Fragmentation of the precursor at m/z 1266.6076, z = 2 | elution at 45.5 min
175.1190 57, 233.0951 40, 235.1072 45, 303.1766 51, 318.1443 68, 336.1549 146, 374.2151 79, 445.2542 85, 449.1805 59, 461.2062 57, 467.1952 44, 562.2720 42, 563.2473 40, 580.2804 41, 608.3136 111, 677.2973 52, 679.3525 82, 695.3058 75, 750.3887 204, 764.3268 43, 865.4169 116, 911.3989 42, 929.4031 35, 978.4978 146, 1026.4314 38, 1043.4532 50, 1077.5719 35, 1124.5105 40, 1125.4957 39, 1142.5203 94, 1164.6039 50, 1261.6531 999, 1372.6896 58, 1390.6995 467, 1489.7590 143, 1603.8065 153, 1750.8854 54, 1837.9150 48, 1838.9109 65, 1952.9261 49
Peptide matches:
  YATMLDSFNVEPSVLDAAYAAQR [firm, 99%]
Elemental formula: C112H170N28O37S
Calculated mass: 2531.2002 Da
Protein: Pyridoxine 5'-phosphate synthase (pdxJ, B2URE7)
Protein positions: 18-40
Measured neutral mass: 2531.201 Da
Residues the ladder does not order: Y1-A2
Matched peaks: y1 = 175.12; TM internal = 233.10; b2 = 235.11; y2 = 303.18; b3-H2O = 318.14; b3 = 336.15; y3 = 374.22; y4 = 445.25; b4-H2O = 449.18; TMLD internal = 461.21; b4 = 467.20; b5-H2O = 562.27; b5 = 580.28; y5 = 608.31; b6-H2O = 677.30; y6 = 679.35; b6 = 695.31; y7 = 750.39; b7-H2O = 764.33; y8 = 865.42; b8-H2O = 911.40; b8 = 929.40; y9 = 978.50; b9-NH3 = 1026.43; b9 = 1043.45; y10 = 1077.57; b10-H2O = 1124.51; b10-NH3 = 1125.50; b10 = 1142.52; y11 = 1164.60; y12 = 1261.65; y13-H2O = 1372.69; y13 = 1390.70; y14 = 1489.76; y15 = 1603.81; y16 = 1750.89; y17 = 1837.92; y17 M+1 = 1838.91; y18 = 1952.93

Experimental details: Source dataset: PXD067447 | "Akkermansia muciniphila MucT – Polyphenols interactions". Source organism: Akkermansia muciniphila ATCC BAA-835. Recorded for this sample: strain: MucT (ATCC BAA-835); material: cells; medium: basal medium; treatment: vehicle control; time: 21 h. For digestion, trypsin was used. Instrument: Orbitrap Exploris 480; fragmentation: HCD.